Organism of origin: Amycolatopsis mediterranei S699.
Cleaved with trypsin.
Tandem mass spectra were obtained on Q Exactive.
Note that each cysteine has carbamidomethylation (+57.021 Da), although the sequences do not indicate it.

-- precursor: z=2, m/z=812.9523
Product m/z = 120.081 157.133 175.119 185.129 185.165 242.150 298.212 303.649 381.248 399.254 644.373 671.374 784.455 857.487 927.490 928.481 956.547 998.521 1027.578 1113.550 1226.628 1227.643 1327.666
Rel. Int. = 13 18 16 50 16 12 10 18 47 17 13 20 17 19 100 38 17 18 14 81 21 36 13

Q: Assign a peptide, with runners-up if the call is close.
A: {"IALTIDAPADVVEAAR": "firm"}

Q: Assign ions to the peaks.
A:
175.119: y1
644.373: y6
927.490: y9
998.521: y10
1113.550: y11
1226.628: y12
1327.666: y13
185.129: b2
298.212: b3
399.254: b4
381.248: b4-H2O
157.133: a2

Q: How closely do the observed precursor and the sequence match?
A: Against the calculated m/z of 812.9489, the error is +4.2 ppm.

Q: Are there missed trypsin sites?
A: Missed sites: 0.

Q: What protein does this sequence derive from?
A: Isoleucine--tRNA ligase (ileS, A0A9R0NVN2), residues 996 to 1011.